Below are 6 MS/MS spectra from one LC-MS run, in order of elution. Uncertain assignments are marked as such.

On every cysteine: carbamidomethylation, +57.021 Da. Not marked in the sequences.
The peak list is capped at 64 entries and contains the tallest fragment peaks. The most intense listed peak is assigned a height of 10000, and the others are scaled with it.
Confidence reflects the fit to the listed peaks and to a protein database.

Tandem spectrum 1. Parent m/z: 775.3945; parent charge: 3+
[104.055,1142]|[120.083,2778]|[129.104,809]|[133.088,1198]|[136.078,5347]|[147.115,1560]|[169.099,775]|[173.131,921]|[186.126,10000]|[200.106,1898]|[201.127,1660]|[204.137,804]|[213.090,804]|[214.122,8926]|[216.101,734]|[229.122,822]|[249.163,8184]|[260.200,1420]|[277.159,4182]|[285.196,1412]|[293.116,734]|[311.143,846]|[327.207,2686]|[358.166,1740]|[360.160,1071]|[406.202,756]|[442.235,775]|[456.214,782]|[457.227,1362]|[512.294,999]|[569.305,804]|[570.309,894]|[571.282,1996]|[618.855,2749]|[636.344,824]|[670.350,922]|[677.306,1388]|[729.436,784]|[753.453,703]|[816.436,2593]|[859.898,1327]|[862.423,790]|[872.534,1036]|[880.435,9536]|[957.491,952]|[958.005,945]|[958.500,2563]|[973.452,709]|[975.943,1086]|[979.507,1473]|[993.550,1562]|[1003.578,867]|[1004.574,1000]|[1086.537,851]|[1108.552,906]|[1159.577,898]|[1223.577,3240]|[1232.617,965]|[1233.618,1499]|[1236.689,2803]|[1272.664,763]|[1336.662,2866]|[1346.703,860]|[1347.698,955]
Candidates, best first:
- RAVIDGDMDAGSMMSGQIAGLVK via the M+2 peak [50%]
- anything else [50%]
Fragment assignments:
[104.055,1142] imm M|[120.083,2778] unknown|[129.104,809] unknown|[133.088,1198] unknown|[136.078,5347] unknown|[147.115,1560] y1|[169.099,775] unknown|[173.131,921] unknown|[186.126,10000] unknown|[200.106,1898] unknown|[201.127,1660] unknown|[204.137,804] unknown|[213.090,804] unknown|[214.122,8926] unknown|[216.101,734] unknown|[229.122,822] unknown|[249.163,8184] unknown|[260.200,1420] unknown|[277.159,4182] unknown|[285.196,1412] unknown|[293.116,734] unknown|[311.143,846] unknown|[327.207,2686] unknown|[358.166,1740] unknown|[360.160,1071] unknown|[406.202,756] unknown|[442.235,775] unknown|[456.214,782] unknown|[457.227,1362] unknown|[512.294,999] unknown|[569.305,804] unknown|[570.309,894] unknown|[571.282,1996] unknown|[618.855,2749] unknown|[636.344,824] unknown|[670.350,922] unknown|[677.306,1388] unknown|[729.436,784] unknown|[753.453,703] unknown|[816.436,2593] unknown|[859.898,1327] unknown|[862.423,790] unknown|[872.534,1036] y9|[880.435,9536] unknown|[957.491,952] unknown|[958.005,945] unknown|[958.500,2563] unknown|[973.452,709] b9|[975.943,1086] unknown|[979.507,1473] unknown|[993.550,1562] unknown|[1003.578,867] y10|[1004.574,1000] y10 iso1|[1086.537,851] unknown|[1108.552,906] unknown|[1159.577,898] unknown|[1223.577,3240] unknown|[1232.617,965] unknown|[1233.618,1499] unknown|[1236.689,2803] unknown|[1272.664,763] unknown|[1336.662,2866] unknown|[1346.703,860] unknown|[1347.698,955] unknown

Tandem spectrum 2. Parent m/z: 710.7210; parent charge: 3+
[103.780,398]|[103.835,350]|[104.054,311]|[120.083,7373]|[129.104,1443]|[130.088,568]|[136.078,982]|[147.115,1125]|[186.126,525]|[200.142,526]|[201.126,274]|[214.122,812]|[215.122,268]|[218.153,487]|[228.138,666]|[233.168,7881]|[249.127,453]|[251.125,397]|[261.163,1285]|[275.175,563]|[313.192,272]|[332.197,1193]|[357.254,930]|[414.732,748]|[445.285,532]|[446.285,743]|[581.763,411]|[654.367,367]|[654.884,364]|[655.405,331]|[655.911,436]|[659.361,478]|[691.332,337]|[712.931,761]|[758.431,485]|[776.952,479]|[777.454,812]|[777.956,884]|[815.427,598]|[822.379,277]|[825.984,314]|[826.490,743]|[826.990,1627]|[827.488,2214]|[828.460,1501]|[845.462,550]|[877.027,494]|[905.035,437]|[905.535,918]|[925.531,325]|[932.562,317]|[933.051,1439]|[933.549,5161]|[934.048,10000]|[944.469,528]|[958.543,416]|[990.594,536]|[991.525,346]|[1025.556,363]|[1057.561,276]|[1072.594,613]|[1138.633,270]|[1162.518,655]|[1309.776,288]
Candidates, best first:
- YRPELVSLNLEDDIDPLK via the M+1 peak [90%]
Calculated monoisotopic mass: 2128.1052 Da; Bonds covered: 9 of 17; Organism: Carnobacterium divergens; Residues whose order the peaks leave open: Y1-L5, D12-D15, P16-L17
Fragment assignments:
[103.780,398] unknown|[103.835,350] unknown|[104.054,311] unknown|[120.083,7373] unknown|[129.104,1443] y1-H2O|[130.088,568] y1-NH3|[136.078,982] imm Y|[147.115,1125] y1|[186.126,525] unknown|[200.142,526] unknown|[201.126,274] unknown|[214.122,812] unknown|[215.122,268] unknown|[218.153,487] unknown|[228.138,666] unknown|[233.168,7881] unknown|[249.127,453] unknown|[251.125,397] unknown|[261.163,1285] unknown|[275.175,563] unknown|[313.192,272] unknown|[332.197,1193] unknown|[357.254,930] y3|[414.732,748] unknown|[445.285,532] unknown|[446.285,743] unknown|[581.763,411] unknown|[654.367,367] unknown|[654.884,364] unknown|[655.405,331] unknown|[655.911,436] unknown|[659.361,478] b5|[691.332,337] unknown|[712.931,761] unknown|[758.431,485] b6|[776.952,479] unknown|[777.454,812] unknown|[777.956,884] unknown|[815.427,598] y7|[822.379,277] unknown|[825.984,314] unknown|[826.490,743] unknown|[826.990,1627] unknown|[827.488,2214] unknown|[828.460,1501] unknown|[845.462,550] b7|[877.027,494] unknown|[905.035,437] unknown|[905.535,918] unknown|[925.531,325] unknown|[932.562,317] unknown|[933.051,1439] unknown|[933.549,5161] unknown|[934.048,10000] unknown|[944.469,528] y8|[958.543,416] b8|[990.594,536] unknown|[991.525,346] unknown|[1025.556,363] unknown|[1057.561,276] y9|[1072.594,613] b9|[1138.633,270] unknown|[1162.518,655] unknown|[1309.776,288] unknown

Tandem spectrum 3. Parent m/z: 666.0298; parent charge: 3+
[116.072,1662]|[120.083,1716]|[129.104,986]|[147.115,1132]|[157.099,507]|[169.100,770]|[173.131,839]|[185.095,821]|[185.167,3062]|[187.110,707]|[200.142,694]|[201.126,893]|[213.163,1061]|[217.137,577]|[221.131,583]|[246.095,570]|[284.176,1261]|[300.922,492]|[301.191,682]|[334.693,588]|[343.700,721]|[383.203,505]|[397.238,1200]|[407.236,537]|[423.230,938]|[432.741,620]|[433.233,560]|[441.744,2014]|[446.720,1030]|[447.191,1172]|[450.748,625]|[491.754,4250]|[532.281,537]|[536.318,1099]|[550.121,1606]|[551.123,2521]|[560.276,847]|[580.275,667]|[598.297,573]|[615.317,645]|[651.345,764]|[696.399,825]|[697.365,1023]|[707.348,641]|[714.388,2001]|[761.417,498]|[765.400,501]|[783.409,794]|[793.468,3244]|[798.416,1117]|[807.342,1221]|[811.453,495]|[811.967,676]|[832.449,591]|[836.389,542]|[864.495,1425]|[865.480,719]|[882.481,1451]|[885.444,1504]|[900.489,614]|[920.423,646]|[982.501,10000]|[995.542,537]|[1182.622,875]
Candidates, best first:
- QGKDVSVVSLPSFDLFEK via the M+1 peak [99%]
Calculated monoisotopic mass: 1994.0361 Da; Bonds covered: 11 of 17; Organism: Carnobacterium divergens; Residues whose order the peaks leave open: Q1-S6, F16-E17
Fragment assignments:
[116.072,1662] unknown|[120.083,1716] imm F|[129.104,986] y1-H2O|[147.115,1132] y1|[157.099,507] internal-PS-CO|[169.100,770] internal-VS-H2O|[173.131,839] internal-SL-CO|[185.095,821] internal-PS|[185.167,3062] unknown|[187.110,707] internal-VS|[200.142,694] unknown|[201.126,893] internal-SL|[213.163,1061] unknown|[217.137,577] unknown|[221.131,583] unknown|[246.095,570] unknown|[284.176,1261] unknown|[300.922,492] unknown|[301.191,682] unknown|[334.693,588] unknown|[343.700,721] unknown|[383.203,505] unknown|[397.238,1200] unknown|[407.236,537] b8^2|[423.230,938] y3|[432.741,620] unknown|[433.233,560] unknown|[441.744,2014] b9-H2O^2|[446.720,1030] unknown|[447.191,1172] internal-PSFD|[450.748,625] b9^2|[491.754,4250] y8^2|[532.281,537] unknown|[536.318,1099] y4|[550.121,1606] unknown|[551.123,2521] unknown|[560.276,847] internal-PSFDL|[580.275,667] unknown|[598.297,573] b6-NH3|[615.317,645] b6|[651.345,764] y5|[696.399,825] unknown|[697.365,1023] b7-NH3|[707.348,641] internal-PSFDLF|[714.388,2001] b7|[761.417,498] unknown|[765.400,501] unknown|[783.409,794] unknown|[793.468,3244] unknown|[798.416,1117] y6|[807.342,1221] unknown|[811.453,495] unknown|[811.967,676] unknown|[832.449,591] y15-H2O^2|[836.389,542] unknown|[864.495,1425] unknown|[865.480,719] unknown|[882.481,1451] b9-H2O|[885.444,1504] y7|[900.489,614] b9|[920.423,646] unknown|[982.501,10000] y8|[995.542,537] unknown|[1182.622,875] y10

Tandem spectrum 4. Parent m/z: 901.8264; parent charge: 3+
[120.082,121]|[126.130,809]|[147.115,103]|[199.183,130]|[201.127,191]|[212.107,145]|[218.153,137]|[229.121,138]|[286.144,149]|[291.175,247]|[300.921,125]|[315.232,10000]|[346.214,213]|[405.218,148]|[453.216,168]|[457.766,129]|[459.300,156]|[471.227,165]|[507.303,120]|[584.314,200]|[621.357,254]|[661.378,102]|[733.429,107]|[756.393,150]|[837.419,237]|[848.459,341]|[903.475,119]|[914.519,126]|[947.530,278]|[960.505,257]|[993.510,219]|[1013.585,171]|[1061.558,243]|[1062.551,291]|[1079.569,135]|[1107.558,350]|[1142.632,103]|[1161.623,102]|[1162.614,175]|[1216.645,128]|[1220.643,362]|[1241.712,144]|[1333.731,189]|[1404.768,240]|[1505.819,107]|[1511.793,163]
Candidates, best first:
- EVPGAPHEVLLVLDATTGQNAMIQAK via the M+1 peak [90%]
Calculated monoisotopic mass: 2701.4109 Da; Bonds covered: 12 of 25; Organism: Carnobacterium divergens; Residues whose order the peaks leave open: E1-V2, P3-L11, L13-A15, Q19-N20, A21-M22
Fragment assignments:
[120.082,121] unknown|[126.130,809] unknown|[147.115,103] y1|[199.183,130] unknown|[201.127,191] a2|[212.107,145] unknown|[218.153,137] y2|[229.121,138] b2|[286.144,149] unknown|[291.175,247] unknown|[300.921,125] unknown|[315.232,10000] unknown|[346.214,213] y3|[405.218,148] unknown|[453.216,168] unknown|[457.766,129] unknown|[459.300,156] y4|[471.227,165] unknown|[507.303,120] unknown|[584.314,200] unknown|[621.357,254] b12^2|[661.378,102] y6|[733.429,107] unknown|[756.393,150] unknown|[837.419,237] unknown|[848.459,341] unknown|[903.475,119] y8|[914.519,126] unknown|[947.530,278] unknown|[960.505,257] y9|[993.510,219] unknown|[1013.585,171] unknown|[1061.558,243] y10|[1062.551,291] unknown|[1079.569,135] unknown|[1107.558,350] unknown|[1142.632,103] b11|[1161.623,102] unknown|[1162.614,175] y11|[1216.645,128] unknown|[1220.643,362] unknown|[1241.712,144] b12|[1333.731,189] unknown|[1404.768,240] unknown|[1505.819,107] unknown|[1511.793,163] unknown

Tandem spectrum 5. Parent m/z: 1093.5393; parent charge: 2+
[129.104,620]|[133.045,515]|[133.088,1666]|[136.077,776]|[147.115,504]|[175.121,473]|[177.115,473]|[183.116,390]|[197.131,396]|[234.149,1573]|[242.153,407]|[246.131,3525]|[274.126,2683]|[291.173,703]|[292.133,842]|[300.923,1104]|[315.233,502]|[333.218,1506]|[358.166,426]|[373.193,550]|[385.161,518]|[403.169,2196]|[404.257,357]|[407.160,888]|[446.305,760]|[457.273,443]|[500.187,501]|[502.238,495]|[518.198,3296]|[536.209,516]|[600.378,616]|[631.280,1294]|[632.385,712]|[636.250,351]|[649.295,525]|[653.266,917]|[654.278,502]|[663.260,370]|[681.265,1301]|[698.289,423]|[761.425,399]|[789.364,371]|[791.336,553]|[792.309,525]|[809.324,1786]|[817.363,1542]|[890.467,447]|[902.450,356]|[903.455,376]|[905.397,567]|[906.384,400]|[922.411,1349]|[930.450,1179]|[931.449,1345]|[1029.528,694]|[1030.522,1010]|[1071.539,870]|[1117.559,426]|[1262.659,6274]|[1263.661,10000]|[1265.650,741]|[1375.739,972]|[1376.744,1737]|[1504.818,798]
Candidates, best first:
- CLEDYQIPFQEEWIVSK via the M+2 peak [99%]
Calculated monoisotopic mass: 2183.0245 Da; Bonds covered: 13 of 16; Residues whose order the peaks leave open: C1-L2, P8-Q10
Fragment assignments:
[129.104,620] y1-H2O|[133.045,515] a1|[133.088,1666] unknown|[136.077,776] imm Y|[147.115,504] y1|[175.121,473] unknown|[177.115,473] unknown|[183.116,390] unknown|[197.131,396] unknown|[234.149,1573] y2|[242.153,407] internal-QI|[246.131,3525] a2|[274.126,2683] b2|[291.173,703] unknown|[292.133,842] internal-YQ|[300.923,1104] unknown|[315.233,502] unknown|[333.218,1506] y3|[358.166,426] internal-LED|[373.193,550] internal-PFQ|[385.161,518] b3-H2O|[403.169,2196] b3|[404.257,357] unknown|[407.160,888] internal-DYQ|[446.305,760] y4|[457.273,443] unknown|[500.187,501] b4-H2O|[502.238,495] internal-PFQE|[518.198,3296] b4|[536.209,516] internal-EDYQ|[600.378,616] unknown|[631.280,1294] internal-PFQEE|[632.385,712] y5|[636.250,351] unknown|[649.295,525] unknown|[653.266,917] a5|[654.278,502] unknown|[663.260,370] b5-H2O|[681.265,1301] b5|[698.289,423] unknown|[761.425,399] y6|[789.364,371] unknown|[791.336,553] unknown|[792.309,525] unknown|[809.324,1786] b6|[817.363,1542] internal-PFQEEW|[890.467,447] y7|[902.450,356] unknown|[903.455,376] unknown|[905.397,567] unknown|[906.384,400] unknown|[922.411,1349] b7|[930.450,1179] unknown|[931.449,1345] unknown|[1029.528,694] unknown|[1030.522,1010] unknown|[1071.539,870] unknown|[1117.559,426] unknown|[1262.659,6274] y10|[1263.661,10000] y10 iso1|[1265.650,741] unknown|[1375.739,972] y11|[1376.744,1737] y11 iso1|[1504.818,798] unknown

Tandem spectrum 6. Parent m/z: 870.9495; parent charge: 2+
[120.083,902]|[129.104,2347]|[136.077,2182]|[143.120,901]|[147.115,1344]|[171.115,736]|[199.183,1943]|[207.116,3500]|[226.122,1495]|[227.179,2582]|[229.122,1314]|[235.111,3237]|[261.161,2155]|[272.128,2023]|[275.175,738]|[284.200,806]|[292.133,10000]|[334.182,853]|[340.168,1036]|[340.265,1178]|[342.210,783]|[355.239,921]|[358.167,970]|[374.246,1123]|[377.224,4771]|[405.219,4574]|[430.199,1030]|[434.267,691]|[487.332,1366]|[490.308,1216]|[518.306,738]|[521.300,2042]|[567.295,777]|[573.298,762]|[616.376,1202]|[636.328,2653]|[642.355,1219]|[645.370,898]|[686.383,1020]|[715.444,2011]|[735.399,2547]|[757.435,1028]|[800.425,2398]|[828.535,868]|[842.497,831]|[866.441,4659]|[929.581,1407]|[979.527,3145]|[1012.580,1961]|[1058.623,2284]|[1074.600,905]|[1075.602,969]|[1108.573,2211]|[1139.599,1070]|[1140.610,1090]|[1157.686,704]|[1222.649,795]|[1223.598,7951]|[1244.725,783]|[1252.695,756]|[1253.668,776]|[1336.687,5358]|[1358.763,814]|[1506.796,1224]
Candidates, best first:
- AYGLIDEIMVN(deam)SSSLK [99%]
Calculated monoisotopic mass: 1739.8652 Da; Bonds covered: 12 of 15; Organism: Carnobacterium divergens; Residues whose order the peaks leave open: A1-Y2, S13-L15
Fragment assignments:
[120.083,902] unknown|[129.104,2347] y1-H2O|[136.077,2182] imm Y|[143.120,901] internal-GL-CO|[147.115,1344] y1|[171.115,736] internal-GL|[199.183,1943] internal-LI-CO|[207.116,3500] a2|[226.122,1495] unknown|[227.179,2582] internal-LI|[229.122,1314] internal-ID|[235.111,3237] b2|[261.161,2155] unknown|[272.128,2023] unknown|[275.175,738] unknown|[284.200,806] internal-GLI|[292.133,10000] b3|[334.182,853] internal-YGL|[340.168,1036] unknown|[340.265,1178] unknown|[342.210,783] unknown|[355.239,921] unknown|[358.167,970] internal-IDE|[374.246,1123] unknown|[377.224,4771] a4|[405.219,4574] b4|[430.199,1030] unknown|[434.267,691] y4|[487.332,1366] unknown|[490.308,1216] a5|[518.306,738] b5|[521.300,2042] y5|[567.295,777] unknown|[573.298,762] unknown|[616.376,1202] unknown|[636.328,2653] y6|[642.355,1219] unknown|[645.370,898] unknown|[686.383,1020] unknown|[715.444,2011] unknown|[735.399,2547] y7|[757.435,1028] unknown|[800.425,2398] unknown|[828.535,868] unknown|[842.497,831] unknown|[866.441,4659] y8|[929.581,1407] unknown|[979.527,3145] y9|[1012.580,1961] unknown|[1058.623,2284] unknown|[1074.600,905] unknown|[1075.602,969] unknown|[1108.573,2211] y10|[1139.599,1070] unknown|[1140.610,1090] unknown|[1157.686,704] unknown|[1222.649,795] unknown|[1223.598,7951] y11|[1244.725,783] unknown|[1252.695,756] unknown|[1253.668,776] unknown|[1336.687,5358] y12|[1358.763,814] unknown|[1506.796,1224] y14

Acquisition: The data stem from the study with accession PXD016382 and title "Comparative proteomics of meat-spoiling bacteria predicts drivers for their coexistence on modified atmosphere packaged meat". The sample: material: bacterial cells; medium: meat simulation medium; time: exponential growth phase. The enzyme used for digestion was trypsin. Spectra were recorded on Q Exactive HF-X using HCD fragmentation.